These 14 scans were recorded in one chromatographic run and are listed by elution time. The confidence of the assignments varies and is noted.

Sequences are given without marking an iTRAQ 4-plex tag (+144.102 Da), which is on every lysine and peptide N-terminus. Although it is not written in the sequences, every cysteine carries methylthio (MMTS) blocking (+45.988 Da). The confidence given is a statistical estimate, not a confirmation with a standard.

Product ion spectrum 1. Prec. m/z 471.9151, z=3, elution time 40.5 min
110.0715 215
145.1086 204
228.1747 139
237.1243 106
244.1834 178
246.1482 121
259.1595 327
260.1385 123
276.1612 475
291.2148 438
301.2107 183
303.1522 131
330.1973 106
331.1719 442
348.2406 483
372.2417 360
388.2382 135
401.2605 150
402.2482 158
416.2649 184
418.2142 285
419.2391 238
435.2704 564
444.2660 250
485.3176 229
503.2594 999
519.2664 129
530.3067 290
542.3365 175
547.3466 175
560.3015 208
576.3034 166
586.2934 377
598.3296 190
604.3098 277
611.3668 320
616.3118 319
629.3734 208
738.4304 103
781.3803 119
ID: none found

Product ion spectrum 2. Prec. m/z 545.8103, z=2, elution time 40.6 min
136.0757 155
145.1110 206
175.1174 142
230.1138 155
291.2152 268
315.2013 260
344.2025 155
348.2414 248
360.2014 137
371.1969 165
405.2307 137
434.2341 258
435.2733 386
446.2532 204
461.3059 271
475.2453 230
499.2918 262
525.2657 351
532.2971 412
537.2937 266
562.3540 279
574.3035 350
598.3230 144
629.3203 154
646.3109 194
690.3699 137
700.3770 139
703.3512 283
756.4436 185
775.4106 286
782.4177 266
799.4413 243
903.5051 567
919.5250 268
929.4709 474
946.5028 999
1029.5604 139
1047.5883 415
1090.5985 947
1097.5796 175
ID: no peptide assigned

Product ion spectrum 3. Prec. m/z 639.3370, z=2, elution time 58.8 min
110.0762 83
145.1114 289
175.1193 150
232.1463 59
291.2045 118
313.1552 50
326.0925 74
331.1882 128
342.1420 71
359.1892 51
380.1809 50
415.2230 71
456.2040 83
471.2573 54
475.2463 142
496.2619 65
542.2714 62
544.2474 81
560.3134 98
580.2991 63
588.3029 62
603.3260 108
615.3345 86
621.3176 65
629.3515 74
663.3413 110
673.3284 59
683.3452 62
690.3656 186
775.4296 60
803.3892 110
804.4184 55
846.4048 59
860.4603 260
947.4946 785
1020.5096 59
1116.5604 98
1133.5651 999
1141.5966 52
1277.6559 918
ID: WSGLSGSQVGR
Confidence: 90%
Could also be: none found
Molecular formula: C52[13C]3H88N17[15N]O17
Monoisotopic mass: 1276.6646 Da
Assignments:
947.49,y10
145.11,tag ion
860.46,y9
690.37,y7
175.12,y1
475.25,b3
331.19,b1
603.33,y6
673.33,y7-NH3

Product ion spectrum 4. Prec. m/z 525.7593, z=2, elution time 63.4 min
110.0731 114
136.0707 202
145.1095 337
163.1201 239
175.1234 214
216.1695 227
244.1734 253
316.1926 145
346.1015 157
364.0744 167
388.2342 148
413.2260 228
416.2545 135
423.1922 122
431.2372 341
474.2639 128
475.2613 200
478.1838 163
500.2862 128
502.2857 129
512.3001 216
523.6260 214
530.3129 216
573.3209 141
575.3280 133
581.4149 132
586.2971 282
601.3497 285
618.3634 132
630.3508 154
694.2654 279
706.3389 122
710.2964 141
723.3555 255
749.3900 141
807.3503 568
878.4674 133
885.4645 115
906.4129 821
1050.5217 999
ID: VLSEGCRP
Confidence: 75%
Could also be: none found
Assignments:
807.35,y7
145.11,tag ion
694.27,y6
244.17,b1
478.18,y4
630.35,b5
573.32,b4

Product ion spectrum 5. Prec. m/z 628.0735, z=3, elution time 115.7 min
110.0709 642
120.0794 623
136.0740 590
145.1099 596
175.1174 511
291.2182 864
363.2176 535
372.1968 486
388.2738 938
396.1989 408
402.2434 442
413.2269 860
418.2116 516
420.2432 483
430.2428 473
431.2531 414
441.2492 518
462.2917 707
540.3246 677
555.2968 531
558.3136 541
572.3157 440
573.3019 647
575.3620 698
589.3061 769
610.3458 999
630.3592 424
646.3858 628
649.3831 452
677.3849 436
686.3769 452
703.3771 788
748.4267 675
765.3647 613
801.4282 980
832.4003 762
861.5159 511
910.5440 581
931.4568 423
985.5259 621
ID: unassigned

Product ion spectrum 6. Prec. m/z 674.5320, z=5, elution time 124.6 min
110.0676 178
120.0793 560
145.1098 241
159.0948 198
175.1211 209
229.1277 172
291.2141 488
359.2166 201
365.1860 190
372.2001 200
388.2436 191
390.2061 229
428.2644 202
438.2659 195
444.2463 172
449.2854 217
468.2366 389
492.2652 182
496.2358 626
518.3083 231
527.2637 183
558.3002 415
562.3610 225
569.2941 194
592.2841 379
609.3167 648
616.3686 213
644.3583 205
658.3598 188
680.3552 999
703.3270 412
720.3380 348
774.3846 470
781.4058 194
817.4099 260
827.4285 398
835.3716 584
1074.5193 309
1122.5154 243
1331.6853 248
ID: no confident match

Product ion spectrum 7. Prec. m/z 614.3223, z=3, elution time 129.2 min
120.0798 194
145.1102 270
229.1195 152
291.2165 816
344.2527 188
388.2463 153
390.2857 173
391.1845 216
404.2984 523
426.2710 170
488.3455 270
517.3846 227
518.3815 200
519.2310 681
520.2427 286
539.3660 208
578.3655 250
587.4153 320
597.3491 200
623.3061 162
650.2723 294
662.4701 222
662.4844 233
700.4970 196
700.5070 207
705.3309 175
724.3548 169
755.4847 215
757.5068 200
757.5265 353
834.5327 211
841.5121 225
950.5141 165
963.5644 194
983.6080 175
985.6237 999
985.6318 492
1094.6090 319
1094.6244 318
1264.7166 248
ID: no peptide assigned

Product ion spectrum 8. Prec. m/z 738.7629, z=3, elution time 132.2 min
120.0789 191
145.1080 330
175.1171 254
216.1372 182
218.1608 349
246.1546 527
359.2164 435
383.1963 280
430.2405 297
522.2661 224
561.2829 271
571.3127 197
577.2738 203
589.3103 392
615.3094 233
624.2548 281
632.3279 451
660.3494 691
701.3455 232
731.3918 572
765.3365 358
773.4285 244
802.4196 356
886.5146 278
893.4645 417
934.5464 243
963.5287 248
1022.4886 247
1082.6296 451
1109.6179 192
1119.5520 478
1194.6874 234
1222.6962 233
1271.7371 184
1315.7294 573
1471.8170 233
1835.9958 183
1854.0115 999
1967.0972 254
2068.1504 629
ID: no peptide assigned

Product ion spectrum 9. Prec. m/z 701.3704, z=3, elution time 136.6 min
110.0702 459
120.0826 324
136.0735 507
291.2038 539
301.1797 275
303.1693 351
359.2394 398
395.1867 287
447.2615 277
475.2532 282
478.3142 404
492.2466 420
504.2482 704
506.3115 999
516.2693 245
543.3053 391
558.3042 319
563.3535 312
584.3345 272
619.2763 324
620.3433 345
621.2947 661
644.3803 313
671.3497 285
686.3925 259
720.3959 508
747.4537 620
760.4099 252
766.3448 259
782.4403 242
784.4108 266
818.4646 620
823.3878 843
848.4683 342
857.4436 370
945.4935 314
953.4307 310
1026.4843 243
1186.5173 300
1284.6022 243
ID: none found

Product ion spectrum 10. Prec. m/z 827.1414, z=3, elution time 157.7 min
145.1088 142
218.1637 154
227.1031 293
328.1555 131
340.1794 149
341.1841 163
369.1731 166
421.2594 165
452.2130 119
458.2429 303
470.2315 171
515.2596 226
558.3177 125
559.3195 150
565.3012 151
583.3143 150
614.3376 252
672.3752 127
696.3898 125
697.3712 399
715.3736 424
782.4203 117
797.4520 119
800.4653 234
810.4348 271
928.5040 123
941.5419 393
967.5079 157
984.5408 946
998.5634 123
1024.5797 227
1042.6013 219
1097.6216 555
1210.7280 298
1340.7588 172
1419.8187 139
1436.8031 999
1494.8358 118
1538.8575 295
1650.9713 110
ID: no peptide assigned

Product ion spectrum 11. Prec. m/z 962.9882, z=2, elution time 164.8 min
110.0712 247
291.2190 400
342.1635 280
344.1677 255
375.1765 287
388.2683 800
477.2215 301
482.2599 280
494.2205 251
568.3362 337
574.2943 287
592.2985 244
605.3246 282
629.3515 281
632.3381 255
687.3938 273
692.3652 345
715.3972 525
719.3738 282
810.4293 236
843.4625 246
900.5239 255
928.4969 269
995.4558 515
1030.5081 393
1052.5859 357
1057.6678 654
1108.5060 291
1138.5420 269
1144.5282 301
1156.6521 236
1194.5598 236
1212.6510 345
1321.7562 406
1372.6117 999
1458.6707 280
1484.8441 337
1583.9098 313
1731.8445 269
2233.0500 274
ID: no peptide assigned

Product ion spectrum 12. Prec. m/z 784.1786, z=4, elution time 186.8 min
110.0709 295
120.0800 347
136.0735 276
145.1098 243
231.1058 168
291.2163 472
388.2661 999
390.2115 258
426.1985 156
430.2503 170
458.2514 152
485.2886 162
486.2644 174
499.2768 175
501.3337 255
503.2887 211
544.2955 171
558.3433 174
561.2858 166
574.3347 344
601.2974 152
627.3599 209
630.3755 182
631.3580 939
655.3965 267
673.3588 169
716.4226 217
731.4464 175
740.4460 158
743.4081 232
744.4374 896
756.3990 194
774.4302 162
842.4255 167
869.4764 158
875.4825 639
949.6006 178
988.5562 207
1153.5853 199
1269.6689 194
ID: unidentified

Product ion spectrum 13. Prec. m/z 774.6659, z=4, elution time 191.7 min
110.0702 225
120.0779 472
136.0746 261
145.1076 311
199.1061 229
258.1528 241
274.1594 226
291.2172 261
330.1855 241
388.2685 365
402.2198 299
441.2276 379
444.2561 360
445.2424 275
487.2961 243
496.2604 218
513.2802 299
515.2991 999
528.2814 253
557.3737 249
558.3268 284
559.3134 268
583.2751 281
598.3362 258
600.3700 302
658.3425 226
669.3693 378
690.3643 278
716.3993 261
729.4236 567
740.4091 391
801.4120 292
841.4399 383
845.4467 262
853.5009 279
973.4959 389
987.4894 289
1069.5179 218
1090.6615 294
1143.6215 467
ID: unassigned

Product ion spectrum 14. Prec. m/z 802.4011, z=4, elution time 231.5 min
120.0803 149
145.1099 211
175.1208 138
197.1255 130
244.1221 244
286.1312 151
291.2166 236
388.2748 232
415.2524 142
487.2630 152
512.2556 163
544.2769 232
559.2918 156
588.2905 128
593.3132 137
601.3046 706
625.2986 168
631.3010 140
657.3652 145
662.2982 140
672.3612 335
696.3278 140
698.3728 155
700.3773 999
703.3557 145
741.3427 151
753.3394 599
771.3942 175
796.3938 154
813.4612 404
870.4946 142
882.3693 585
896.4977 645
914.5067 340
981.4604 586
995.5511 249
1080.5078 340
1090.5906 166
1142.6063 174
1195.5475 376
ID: none found

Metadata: The material is from Acidithiobacillus ferrooxidans ATCC 53993. Cells washed, sonicated; proteins precipitated, reduced (TCEP), alkylated (MMTS), trypsin-digested, iTRAQ 4-plex labelled (114 control, 115 adapted 100 mM CdSO4, 116 75 mM CdSO4 shock), pooled; nanoLC C18 250 min gradient, TripleTOF 5600 IDA. The sample: strain: ATCC 53993; material: cells; itraq mix: control (114), adapted to 100 mM CdSO4 (115), 60 min shock in 75 mM CdSO4 (116). The protease here was trypsin. The instrument was TripleTOF 5600.